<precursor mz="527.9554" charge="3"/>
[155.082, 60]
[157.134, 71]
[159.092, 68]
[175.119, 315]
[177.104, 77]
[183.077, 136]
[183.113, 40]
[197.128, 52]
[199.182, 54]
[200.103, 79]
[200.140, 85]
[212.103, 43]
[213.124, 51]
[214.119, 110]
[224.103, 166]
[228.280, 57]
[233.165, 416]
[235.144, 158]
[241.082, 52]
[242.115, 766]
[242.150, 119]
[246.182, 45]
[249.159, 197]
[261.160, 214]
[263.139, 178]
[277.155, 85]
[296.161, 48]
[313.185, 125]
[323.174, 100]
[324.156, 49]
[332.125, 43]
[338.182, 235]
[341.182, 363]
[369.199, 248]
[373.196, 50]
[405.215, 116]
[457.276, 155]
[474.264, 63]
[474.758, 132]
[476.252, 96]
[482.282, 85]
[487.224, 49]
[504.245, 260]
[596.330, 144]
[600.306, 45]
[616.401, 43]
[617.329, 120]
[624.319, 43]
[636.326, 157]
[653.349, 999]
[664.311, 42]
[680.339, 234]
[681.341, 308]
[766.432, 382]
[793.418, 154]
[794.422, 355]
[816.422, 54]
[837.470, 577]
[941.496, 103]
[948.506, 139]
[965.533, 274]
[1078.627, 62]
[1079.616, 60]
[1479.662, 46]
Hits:
1) [+42.0106]-AQVYIQAIGNLGHR, 80%
2) none of these, 20%
Assignments: 175.119 -> y1, 200.103 -> QA internal, 214.119 -> a2, 224.103 -> b2-H2O, 235.144 -> VY-CO internal, 242.115 -> b2, 242.150 -> IQ internal, 249.159 -> YI-CO internal, 263.139 -> VY internal, 277.155 -> YI internal, 313.185 -> a3, 323.174 -> b3-H2O, 324.156 -> b3-NH3, 341.182 -> b3, 369.199 -> y3, 405.215 -> YIQ internal, 474.758 -> y9-NH3²⁺, 476.252 -> a4, 482.282 -> y4, 487.224 -> b4-NH3, 504.245 -> b4, 596.330 -> y5, 600.306 -> b5-NH3, 617.329 -> b5, 636.326 -> y6-NH3, 653.349 -> y6, 766.432 -> y7, 816.422 -> b7, 837.470 -> y8, 948.506 -> y9-NH3, 965.533 -> y9, 1078.627 -> y10

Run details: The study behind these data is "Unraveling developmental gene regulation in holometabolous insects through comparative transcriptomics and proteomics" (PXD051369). Sampled organism(s): Bombyx mori. The sample: material: whole animal; time: egg, freshly laid (white); stage: egg. Enzyme: trypsin. Fragmentation by HCD; spectra measured on Orbitrap Exploris 480.